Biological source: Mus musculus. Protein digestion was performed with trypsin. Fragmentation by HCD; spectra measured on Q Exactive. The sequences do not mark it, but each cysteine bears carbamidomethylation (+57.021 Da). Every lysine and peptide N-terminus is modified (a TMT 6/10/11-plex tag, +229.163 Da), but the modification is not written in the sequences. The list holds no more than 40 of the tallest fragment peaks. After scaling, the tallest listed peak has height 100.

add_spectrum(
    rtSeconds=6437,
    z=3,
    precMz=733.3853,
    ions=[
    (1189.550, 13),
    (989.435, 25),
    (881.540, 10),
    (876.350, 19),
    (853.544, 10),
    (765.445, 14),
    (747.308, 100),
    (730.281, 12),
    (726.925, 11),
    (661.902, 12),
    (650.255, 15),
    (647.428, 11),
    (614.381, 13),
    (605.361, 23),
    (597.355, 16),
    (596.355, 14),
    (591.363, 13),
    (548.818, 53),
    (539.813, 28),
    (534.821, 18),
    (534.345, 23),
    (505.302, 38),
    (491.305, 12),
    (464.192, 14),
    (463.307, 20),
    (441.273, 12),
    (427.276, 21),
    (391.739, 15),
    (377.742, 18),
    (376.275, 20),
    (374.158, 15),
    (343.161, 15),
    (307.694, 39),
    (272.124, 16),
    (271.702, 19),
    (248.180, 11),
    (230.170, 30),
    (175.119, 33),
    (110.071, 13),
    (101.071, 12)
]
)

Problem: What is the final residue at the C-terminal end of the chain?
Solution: R (arginine).

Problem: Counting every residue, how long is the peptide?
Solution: Residue count: 17.

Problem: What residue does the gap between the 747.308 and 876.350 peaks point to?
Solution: Peak-to-peak difference 129.042; matches glutamate (E), residue mass 129.043.

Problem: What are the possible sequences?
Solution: LRDPAVQSLLEPGECER
How sure: confident

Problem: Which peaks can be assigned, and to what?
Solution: immonium Q (101.071), y_1 (175.119), intact tag (230.170), b_3 2+ (307.694), y_6 2+ (374.158), b_5 2+ (391.739), b_6 2+ (441.273), y_3 (464.192), b_7 2+ (505.302), b_8-H2O 2+ (539.813), b_8 2+ (548.818), b_9-H2O 2+ (596.355), b_3-NH3 (597.355), b_9 2+ (605.361), b_3 (614.381), y_5 (650.255), b_10 2+ (661.902), y_6-NH3 (730.281), y_6 (747.308), b_5-NH3 (765.445), a_6 (853.544), y_7 (876.350), b_6 (881.540), y_8 (989.435), y_10 (1189.550)